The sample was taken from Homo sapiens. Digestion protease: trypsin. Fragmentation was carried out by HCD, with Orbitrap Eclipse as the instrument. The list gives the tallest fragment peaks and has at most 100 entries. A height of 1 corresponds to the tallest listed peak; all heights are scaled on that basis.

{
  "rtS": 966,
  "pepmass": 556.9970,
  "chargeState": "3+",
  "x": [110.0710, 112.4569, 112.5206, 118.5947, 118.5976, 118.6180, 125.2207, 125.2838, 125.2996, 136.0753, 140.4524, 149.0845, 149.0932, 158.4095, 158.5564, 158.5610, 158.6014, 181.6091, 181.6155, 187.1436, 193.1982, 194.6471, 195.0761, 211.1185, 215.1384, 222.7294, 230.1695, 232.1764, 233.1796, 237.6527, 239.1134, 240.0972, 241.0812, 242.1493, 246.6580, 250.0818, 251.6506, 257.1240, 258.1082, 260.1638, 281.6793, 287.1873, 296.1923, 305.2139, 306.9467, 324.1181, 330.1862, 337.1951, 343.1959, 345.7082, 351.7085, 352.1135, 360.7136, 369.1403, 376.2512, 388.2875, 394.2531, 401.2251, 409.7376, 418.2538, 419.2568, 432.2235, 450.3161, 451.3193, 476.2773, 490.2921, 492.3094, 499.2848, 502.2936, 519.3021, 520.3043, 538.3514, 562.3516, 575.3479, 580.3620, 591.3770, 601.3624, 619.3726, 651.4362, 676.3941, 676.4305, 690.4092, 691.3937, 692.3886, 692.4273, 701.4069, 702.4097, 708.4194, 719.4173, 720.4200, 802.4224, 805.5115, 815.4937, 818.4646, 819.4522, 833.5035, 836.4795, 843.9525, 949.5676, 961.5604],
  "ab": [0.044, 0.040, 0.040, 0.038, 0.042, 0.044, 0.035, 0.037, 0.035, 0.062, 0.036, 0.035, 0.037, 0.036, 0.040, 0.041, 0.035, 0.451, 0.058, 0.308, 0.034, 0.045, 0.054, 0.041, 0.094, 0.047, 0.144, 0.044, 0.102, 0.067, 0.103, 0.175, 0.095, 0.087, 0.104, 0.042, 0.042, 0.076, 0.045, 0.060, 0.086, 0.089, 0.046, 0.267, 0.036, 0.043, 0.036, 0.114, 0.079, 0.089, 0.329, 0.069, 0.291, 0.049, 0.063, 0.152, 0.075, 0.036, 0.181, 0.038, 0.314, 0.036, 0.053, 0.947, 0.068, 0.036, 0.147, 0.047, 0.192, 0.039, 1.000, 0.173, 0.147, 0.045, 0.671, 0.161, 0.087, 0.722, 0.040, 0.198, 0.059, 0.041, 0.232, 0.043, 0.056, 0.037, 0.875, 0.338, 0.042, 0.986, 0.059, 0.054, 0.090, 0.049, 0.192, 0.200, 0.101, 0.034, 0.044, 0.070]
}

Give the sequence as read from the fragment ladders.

Precursor neutral mass is 1667.969 Da (m/z 556.9970, charge state 3+).

In the y series, reading runs from the C-terminus and begins at water plus a proton (19.018):
y1 451.3193: +432.3015 = K(+304.21)
y2 580.3620: +129.0427 = E
y3 708.4194: +128.0574 = Q
y4 836.4795: +128.0601 = Q
y5 949.5676: +113.0881 = L/I
The gap from the last y ion to the whole peptide (MH+) is 719.41, which corresponds to a stretch that the mass alone does not identify

b ions in order from the N-terminus, measured from a proton (1.007):
b1 419.2568: +418.2495 = N with the terminal +304.21
b2 520.3043: +101.0475 = T
b3 619.3726: +99.0683 = V
b4 720.4200: +101.0474 = T
b5 833.5035: +113.0835 = L/I
b6 961.5604: +128.0569 = Q
Step from the final b ion to the whole peptide (MH+ - H2O): 689.41 = a stretch that the mass alone does not identify

For the matched peptide, [TMTpro]-NTVTIQQEK[TMTpro], the calculated mass is 1667.970 Da. These steps cannot tell L from I.

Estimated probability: 0.99
Fragment ions:
mz,ion
520.3043,b2
720.4200,b4
451.3193,y1
702.4097,b4-H2O
619.3726,b3
580.3620,y2
708.4194,y3
419.2568,b1
187.1436,internal-TI-CO
305.2139,tag ion
691.3937,y3-NH3
833.5035,b5
502.2936,b2-H2O
819.4522,y4-NH3
409.7376,y4-H2O^2
240.0972,internal-QE-H2O
591.3770,a3
492.3094,a2
562.3516,y2-H2O
836.4795,y4
215.1384,internal-TI
815.4937,b5-H2O
345.7082,y3-H2O^2
242.1493,internal-IQ
601.3624,b3-H2O
281.6793,y2-H2O^2
343.1959,internal-TIQ
257.1240,internal-QQ
961.5604,b6
692.4273,a4
805.5115,a5
818.4646,y4-H2O
575.3479,y7^2
258.1082,internal-QE
949.5676,y5
690.4092,y3-H2O